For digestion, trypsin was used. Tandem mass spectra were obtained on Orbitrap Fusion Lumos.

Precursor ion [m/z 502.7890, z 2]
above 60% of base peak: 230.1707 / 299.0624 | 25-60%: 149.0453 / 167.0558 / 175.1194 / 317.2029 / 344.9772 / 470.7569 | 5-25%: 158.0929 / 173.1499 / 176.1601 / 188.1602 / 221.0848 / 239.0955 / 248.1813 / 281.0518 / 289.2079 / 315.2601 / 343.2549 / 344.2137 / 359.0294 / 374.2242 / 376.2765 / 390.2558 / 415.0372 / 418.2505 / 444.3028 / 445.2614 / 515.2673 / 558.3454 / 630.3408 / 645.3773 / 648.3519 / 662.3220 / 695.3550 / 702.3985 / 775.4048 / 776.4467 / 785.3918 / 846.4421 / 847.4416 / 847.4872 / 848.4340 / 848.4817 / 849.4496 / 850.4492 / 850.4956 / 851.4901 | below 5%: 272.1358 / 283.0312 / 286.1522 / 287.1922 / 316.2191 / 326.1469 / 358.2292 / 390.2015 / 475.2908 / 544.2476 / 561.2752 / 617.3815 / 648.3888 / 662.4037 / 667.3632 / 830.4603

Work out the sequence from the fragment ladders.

The precursor at m/z 502.7890, charge 2+, has a neutral mass of 1003.563 Da.

From the C-terminus, the y series, with water plus one proton (19.018) as its origin:
y1 175.1194: +156.1016 = R
y(n) 561.2752: +386.1558 = an unresolved gap
y(n) 662.3220: +101.0468 = T
Between the last y ion and the whole peptide (MH+): 342.25 = L/I with the terminal +229.16

b-ion series, N-terminus onward, starting at 1.007 (a proton):
b1 343.2549: +342.2476 = L/I with the terminal +229.16
b2 444.3028: +101.0479 = T
b3 558.3454: +114.0426 = N
b4 645.3773: +87.0319 = S
b5 702.3985: +57.0212 = G
b6 830.4603: +128.0618 = Q
Last b ion to MH+ minus water: 156.10 = R

We match the spectrum to (tmt)-ITNSGQR, calculated mass 1003.561 Da. The ladders do not distinguish L from I.

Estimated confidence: 0.98
Annotated peaks:
ion	m/z
y1-NH3	158.09
y1	175.12
cleaved tag	230.17
y5-H2O^2	272.14
y2-NH3	286.15
a1	315.26
b1	343.25
b2	444.30
y5-NH3	544.25
b3	558.35
y5	561.28
a4	617.38
b4	645.38
y6	662.32
b5	702.40
b6	830.46